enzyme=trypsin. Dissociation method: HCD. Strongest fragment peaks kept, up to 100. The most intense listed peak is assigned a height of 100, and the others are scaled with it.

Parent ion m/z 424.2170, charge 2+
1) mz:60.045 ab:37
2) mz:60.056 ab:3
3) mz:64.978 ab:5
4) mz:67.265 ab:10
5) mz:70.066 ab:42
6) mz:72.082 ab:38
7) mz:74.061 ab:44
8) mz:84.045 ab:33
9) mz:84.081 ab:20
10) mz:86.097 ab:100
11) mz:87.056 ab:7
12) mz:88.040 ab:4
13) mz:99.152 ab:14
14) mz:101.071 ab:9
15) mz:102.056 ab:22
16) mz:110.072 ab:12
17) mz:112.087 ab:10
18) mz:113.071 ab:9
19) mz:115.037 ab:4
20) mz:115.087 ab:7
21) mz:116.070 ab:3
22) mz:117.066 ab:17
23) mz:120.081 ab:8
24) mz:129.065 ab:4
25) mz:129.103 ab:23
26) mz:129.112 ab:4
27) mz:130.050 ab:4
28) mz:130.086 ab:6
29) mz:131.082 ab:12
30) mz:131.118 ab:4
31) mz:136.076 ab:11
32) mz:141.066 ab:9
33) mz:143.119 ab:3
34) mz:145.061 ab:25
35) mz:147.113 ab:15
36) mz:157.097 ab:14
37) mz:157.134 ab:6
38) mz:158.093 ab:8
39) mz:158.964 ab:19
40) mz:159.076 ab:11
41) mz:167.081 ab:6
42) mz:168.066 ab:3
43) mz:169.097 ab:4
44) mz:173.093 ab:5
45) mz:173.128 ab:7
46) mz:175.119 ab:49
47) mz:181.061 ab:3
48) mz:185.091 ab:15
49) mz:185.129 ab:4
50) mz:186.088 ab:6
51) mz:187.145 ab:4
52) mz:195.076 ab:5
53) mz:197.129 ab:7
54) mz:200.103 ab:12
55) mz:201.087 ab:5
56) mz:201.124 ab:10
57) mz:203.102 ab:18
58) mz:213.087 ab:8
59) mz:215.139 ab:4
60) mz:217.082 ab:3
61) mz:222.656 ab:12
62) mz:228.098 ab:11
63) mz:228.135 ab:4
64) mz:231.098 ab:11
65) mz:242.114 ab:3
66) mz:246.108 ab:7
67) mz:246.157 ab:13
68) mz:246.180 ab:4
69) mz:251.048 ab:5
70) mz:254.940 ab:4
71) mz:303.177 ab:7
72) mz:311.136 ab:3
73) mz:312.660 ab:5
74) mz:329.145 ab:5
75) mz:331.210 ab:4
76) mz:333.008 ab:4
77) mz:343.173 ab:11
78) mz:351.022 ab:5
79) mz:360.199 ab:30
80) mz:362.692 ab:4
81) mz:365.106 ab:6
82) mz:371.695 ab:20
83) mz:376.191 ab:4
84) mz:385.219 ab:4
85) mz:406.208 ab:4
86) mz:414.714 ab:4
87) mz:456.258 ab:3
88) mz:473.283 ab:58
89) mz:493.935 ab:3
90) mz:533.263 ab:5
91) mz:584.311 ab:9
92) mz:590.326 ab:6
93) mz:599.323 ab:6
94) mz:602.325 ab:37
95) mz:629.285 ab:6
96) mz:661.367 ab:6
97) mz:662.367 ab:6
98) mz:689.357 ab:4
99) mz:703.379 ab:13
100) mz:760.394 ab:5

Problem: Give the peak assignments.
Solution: {"y1": 175.119, "y2": 246.157, "y3": 360.199, "y4": 473.283, "y5": 602.325, "y6": 703.379, "y7": 760.394, "b2": 145.061, "b3": 246.108, "y1-NH3": 158.093, "y3-NH3": 343.173, "y4-NH3": 456.258, "y5-H2O": 584.311, "y7-H2O(2+)": 371.695, "b3-H2O": 228.098, "a1": 60.045, "a2": 117.066, "immonium T": 74.061, "immonium E-H2O": 84.045, "immonium L/I": 86.097, "immonium N": 87.056, "immonium E": 102.056, "immonium R-NH3": 112.087}

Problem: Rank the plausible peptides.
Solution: SGTELNAR
How sure: very strong, 99%
Not ruled out: n/a

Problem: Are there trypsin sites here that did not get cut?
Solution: The peptide contains none.

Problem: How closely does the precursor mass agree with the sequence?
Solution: The deviation from the calculated m/z of 424.2170 is -0.1 ppm.

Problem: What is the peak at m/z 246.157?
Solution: The signal at m/z 246.157 corresponds to y2, namely the last 2 residues (AR), charge 1+.